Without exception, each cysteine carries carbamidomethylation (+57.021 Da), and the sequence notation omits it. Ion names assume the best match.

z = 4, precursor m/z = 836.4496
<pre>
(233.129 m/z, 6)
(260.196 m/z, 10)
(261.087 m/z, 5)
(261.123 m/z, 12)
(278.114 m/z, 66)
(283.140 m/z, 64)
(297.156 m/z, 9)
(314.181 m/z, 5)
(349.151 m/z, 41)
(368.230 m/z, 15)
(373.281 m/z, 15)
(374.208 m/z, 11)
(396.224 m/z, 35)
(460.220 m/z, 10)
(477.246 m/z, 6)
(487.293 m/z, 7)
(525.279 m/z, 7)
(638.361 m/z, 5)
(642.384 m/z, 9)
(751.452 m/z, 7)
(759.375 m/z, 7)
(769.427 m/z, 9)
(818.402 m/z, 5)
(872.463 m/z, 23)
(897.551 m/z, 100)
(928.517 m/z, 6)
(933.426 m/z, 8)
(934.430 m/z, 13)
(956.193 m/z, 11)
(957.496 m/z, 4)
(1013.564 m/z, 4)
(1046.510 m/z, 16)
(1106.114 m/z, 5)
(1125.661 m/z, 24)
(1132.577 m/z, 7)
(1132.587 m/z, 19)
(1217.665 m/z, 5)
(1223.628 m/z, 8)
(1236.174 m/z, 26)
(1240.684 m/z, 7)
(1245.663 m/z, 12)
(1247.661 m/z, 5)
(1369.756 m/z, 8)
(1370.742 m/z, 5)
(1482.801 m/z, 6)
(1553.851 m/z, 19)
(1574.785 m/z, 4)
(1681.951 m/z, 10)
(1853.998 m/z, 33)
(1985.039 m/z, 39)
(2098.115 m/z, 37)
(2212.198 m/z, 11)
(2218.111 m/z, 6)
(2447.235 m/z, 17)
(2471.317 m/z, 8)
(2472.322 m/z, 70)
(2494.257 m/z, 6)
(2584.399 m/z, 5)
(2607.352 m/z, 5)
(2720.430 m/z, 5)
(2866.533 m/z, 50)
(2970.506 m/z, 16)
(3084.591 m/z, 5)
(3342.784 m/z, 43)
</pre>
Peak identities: 897.551 -> y8, 278.114 -> b2, 283.140 -> internal PGQ, 2866.533 -> y26, 3342.784 -> p, 349.151 -> b3, 1985.039 -> y18, 2098.115 -> y19, 396.224 -> internal PGQL, 1853.998 -> y17, 1236.174 -> y22^2, 1125.661 -> y10, 872.463 -> b8, 1553.851 -> y14, 2970.506 -> b27, 373.281 -> y3, 261.123 -> internal PY, 1245.663 -> b11, 374.208 -> internal LPY, 956.193 -> y26^3, 460.220 -> b4-NH3, 1681.951 -> y15, 260.196 -> y2, 642.384 -> y6, 2471.317 -> y22, 1223.628 -> b22^2, 487.293 -> internal LPYI, 759.375 -> b7, 1132.577 -> b10, 1240.684 -> y11, 233.129 -> internal PY-CO, 2218.111 -> b20, 477.246 -> b4, 1482.801 -> y13, 2584.399 -> y23, 314.181 -> internal NAK, 1106.114 -> y20^2, 1217.665 -> a11, 261.087 -> b2-NH3
Best candidate: YNAKPGQLPYILMGDKAIEDLDVRPGDIIK
Certainty: 0.99
Close rivals: -
PTMs: none | Molecular formula: C151H244N38O45S | Calculated mass: 3341.7693 Da | Mass error: -0.0 ppm | Matched intensity: 75% | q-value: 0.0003 | Organism: Nitrososphaera viennensis | Residues the ladder does not order: Y1-N2, P5-Q7, P9-Y10, G14-D15, I18-E19, L21-D22, V23-R24, P25-D27, I29-K30

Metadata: This one is from Nitrososphaera viennensis EN76. Peptides were produced with trypsin as the protease. Analysis was carried out on Q Exactive Plus. Processing: isotope clusters collapsed and converted to charge 1; other peaks left as measured.